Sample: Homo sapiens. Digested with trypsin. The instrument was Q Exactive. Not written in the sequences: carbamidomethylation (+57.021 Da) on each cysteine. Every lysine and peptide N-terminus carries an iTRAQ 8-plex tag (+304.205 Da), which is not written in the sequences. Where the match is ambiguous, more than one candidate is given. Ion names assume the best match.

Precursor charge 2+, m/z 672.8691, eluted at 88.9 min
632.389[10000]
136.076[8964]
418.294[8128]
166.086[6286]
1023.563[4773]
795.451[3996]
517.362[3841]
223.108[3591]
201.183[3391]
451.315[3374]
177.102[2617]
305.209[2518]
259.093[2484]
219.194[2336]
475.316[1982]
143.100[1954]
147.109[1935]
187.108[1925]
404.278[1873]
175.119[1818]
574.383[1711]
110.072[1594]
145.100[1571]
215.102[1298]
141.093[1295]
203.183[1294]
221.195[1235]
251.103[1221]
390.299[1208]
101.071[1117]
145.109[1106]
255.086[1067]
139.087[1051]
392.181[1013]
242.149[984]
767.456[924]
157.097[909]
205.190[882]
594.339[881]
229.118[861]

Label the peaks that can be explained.
- 166.086: y1 +F
- 223.108: y2 +G
- 418.294: b1 +L
- 517.362: b2 +V
- 632.389: b3 +D
- 795.451: b4 +Y
- 1023.563: b6 +LD
- 390.299: a1
- 767.456: a4
- 157.097: int. VG
- 187.108: int. VD-CO
- 215.102: int. VD
- 229.118: int. LD
- 392.181: int. DYL
- 136.076: imm. Y
- 305.209: whole tag

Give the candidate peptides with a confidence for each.
LVDYLDVGF
Confidence: secure, 99%
Not ruled out: n/a

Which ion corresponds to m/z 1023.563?
For m/z 1023.563, the assignment is b6: the first 6 residues (LVDYLD), charge 1+.